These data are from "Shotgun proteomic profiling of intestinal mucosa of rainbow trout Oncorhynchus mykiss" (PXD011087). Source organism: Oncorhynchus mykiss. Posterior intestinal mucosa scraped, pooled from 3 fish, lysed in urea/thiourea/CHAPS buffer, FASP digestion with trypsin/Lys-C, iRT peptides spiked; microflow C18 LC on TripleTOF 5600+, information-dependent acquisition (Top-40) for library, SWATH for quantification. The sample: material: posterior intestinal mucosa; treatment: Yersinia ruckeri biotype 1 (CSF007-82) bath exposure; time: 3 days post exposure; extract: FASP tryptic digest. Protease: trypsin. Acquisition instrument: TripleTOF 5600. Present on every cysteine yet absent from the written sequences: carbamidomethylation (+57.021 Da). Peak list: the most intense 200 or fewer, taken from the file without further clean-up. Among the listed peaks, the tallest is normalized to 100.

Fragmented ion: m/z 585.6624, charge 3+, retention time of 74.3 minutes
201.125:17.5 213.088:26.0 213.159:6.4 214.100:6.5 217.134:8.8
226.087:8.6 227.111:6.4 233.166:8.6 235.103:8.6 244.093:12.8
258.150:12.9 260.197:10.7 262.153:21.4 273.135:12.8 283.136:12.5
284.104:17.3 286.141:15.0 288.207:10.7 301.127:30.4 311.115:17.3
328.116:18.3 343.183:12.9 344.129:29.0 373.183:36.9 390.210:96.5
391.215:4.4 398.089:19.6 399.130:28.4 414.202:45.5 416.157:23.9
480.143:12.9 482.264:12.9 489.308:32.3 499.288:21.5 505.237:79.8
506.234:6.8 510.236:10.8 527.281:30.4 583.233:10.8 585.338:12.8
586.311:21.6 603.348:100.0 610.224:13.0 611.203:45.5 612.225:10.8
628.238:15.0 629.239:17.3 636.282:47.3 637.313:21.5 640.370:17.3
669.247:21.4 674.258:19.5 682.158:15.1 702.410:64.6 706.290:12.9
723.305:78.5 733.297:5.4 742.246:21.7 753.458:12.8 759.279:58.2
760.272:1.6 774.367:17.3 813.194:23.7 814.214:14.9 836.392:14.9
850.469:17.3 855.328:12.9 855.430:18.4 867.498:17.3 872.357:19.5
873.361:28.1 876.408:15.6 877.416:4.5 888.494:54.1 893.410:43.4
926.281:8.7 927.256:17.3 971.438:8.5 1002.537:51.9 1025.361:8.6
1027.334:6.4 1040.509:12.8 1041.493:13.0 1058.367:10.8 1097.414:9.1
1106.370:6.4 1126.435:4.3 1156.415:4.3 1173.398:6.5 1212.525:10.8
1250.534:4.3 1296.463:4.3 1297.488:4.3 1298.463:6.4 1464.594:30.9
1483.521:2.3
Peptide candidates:
#1 IGDQIIINWVNTQLK	0.99
Theoretical neutral mass: 1753.9727 Da; Precursor mass error: -4.2 ppm; Bond coverage: 10 of 14; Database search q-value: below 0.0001; Observed mass: 1753.965 Da; Order taken from the database: I1-D3, T12-Q13, L14-K15
Fragment annotation:
- a3, 258.150
- y2, 260.197
- b3, 286.141
- b4, 414.202
- y4, 489.308
- a5, 499.288
- b5, 527.281
- y5, 603.348
- b6, 640.370
- y6, 702.410
- b7, 753.458
- b8-NH3, 850.469
- b8, 867.498
- y7, 888.494
- y8, 1002.537